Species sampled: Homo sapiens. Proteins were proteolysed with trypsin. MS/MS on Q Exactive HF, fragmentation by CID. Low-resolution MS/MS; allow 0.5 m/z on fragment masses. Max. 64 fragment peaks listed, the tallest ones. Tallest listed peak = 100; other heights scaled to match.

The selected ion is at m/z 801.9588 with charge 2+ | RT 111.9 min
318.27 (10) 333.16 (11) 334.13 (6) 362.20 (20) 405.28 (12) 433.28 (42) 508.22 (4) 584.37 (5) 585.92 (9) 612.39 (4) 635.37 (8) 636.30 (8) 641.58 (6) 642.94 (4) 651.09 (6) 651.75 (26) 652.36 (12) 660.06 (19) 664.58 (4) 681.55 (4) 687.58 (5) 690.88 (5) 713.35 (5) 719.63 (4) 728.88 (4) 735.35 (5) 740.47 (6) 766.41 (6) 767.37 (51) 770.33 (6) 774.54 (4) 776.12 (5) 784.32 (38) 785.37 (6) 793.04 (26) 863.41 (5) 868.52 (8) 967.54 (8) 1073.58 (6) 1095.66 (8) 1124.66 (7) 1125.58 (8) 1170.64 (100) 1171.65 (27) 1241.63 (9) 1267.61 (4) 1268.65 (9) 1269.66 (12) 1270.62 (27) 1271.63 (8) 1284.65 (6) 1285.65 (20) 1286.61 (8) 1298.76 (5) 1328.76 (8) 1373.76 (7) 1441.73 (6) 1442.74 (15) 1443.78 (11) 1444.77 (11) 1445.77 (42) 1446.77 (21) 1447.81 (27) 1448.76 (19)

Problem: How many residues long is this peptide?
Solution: It contains 11 residues.

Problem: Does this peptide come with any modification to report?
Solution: Yes. To be listed: a TMTpro tag on the N-terminus.

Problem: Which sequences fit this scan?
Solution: [TMTpro]-GAPPLQVQWFR
Est. probability: 0.99

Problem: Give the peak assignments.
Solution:
y9	1170.64
b2	433.28
y9 isotope	1171.65
parent-H2O 2+	793.04
b1	362.20
a2	405.28
y10	1241.63
y9 2+	585.92
b6	868.52
b7	967.54
b8	1095.66
y8	1073.58
b5	740.47
y5	735.35
y6	863.41
y3	508.22